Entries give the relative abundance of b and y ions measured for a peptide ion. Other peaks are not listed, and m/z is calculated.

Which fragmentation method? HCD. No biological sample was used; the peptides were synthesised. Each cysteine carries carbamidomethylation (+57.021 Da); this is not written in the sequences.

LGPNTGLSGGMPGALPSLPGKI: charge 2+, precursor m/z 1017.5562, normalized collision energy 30
260.197:6 [y2]
268.166:1 [b3]
317.218:4 [y3]
382.208:2 [b4]
414.271:100 [y4]
483.256:6 [b5]
527.355:9 [y5]
540.278:5 [b6]
614.387:3 [y6]
619.352:1 [y13^2+]
653.362:6 [b7]
691.379:1 [y15^2+]
711.440:76 [y7]
740.394:3 [b8]
824.524:10 [y8]
895.561:2 [y9]
932.503:11 [y20^2+]
952.009:1 [b21^2+]
961.014:2 [y21^2+]
985.477:14 [b11]
1049.635:48 [y11]
1180.676:4 [y12]
1210.589:8 [b14]
1237.697:6 [y13]
1294.719:15 [y14]
1323.673:15 [b15]
1381.751:21 [y15]
1420.725:1 [b16]
1494.835:4 [y16]
1507.757:2 [b17]
1551.856:10 [y17]
1620.841:4 [b18]
1652.904:3 [y18]

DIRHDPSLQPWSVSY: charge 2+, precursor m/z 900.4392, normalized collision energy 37
182.081:18 [y1]
229.118:5 [b2]
269.113:21 [y2]
368.182:2 [y3]
385.219:13 [b3]
411.199:24 [b7^2+]
467.741:11 [b8^2+]
522.278:29 [b4]
531.770:55 [b9^2+]
580.296:7 [b10^2+]
637.305:100 [b5]
673.336:3 [b11^2+]
716.852:5 [b12^2+]
734.358:3 [b6]
738.346:6 [y6]
821.390:9 [b7]
934.474:30 [b8]
1062.533:78 [b9]

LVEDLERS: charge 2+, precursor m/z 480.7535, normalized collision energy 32
106.050:1 [y1]
213.160:14 [b2]
252.642:1 [y4^2+]
262.151:4 [y2]
342.202:1 [b3]
391.194:4 [y3]
424.211:1 [y7^2+]
457.229:1 [b4]
504.278:18 [y4]
619.305:21 [y5]
748.347:100 [y6]
847.416:19 [y7]

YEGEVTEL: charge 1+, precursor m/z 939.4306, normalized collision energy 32
261.145:5 [y2]
293.113:100 [b2]
350.135:59 [b3]
362.192:9 [y3]
479.177:74 [b4]
578.246:10 [b5]
679.293:5 [b6]
808.336:5 [b7]

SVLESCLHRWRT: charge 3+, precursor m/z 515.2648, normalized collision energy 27
120.066:1 [y1]
187.108:11 [b2]
300.192:1 [b3]
378.207:1 [y5^2+]
429.234:1 [b4]
462.246:1 [y3]
558.280:13 [y8^2+]
622.801:28 [y9^2+]
679.343:100 [y10^2+]
728.878:1 [y11^2+]

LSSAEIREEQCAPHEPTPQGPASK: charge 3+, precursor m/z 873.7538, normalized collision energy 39
147.113:26 [y1]
201.123:20 [b2]
234.145:54 [y2]
402.235:37 [y4]
459.256:73 [y5]
684.367:100 [y7]
804.875:22 [b14^2+]
869.397:25 [b15^2+]
882.468:62 [y9]
886.463:14 [b8]
968.447:16 [b17^2+]
1015.505:18 [b9]
1143.564:23 [b10]
1303.595:20 [b11]
1374.632:66 [b12]

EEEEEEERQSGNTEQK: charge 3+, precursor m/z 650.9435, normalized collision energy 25
259.092:52 [b2]
275.171:12 [y2]
524.263:25 [y9^2+]
588.784:41 [y10^2+]
653.305:95 [y11^2+]
676.326:21 [y6]
717.826:100 [y12^2+]
763.358:18 [y7]
782.348:72 [y13^2+]
846.869:79 [y14^2+]
911.390:23 [y15^2+]